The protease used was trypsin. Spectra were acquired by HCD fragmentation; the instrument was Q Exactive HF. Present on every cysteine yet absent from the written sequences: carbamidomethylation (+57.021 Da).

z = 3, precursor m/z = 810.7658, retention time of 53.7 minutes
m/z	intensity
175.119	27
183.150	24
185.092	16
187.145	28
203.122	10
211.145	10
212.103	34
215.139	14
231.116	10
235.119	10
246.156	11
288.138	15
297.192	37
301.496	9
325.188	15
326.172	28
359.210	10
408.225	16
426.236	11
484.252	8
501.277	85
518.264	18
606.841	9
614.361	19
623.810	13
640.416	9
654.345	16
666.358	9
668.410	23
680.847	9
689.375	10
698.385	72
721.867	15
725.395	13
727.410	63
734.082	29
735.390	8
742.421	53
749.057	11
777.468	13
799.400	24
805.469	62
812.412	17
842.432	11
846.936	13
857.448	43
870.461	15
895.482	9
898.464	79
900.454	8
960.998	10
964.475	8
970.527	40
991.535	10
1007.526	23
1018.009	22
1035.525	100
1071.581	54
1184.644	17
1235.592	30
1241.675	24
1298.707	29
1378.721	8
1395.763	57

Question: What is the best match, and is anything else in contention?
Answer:
1. DDIRDALVHPGGLTLDQLPAGTR (99%)

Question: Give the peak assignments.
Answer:
ion	m/z
y1	175.119
y5	501.277
y6	614.361
y7	742.421
y8	857.448
y9	970.527
y10	1071.581
y12	1241.675
y13	1298.707
y14	1395.763
y14^2	698.385
y21^3	734.082
b7	799.400
b8	898.464
b9	1035.525
b9^2	518.264
b12^2	623.810
y5-NH3	484.252
y7-NH3	725.395
y14-NH3	1378.721
y14-H2O^2	689.375
b14-H2O^2	721.867
b17-NH3^2	900.454
a9	1007.526
int(LP-CO)	183.150
int(LT-CO)	187.145
int(LP)	211.145
int(PGG)	212.103
int(LT)	215.139
int(HP)	235.119
int(PGGL)	325.188
int(PGGLT)	426.236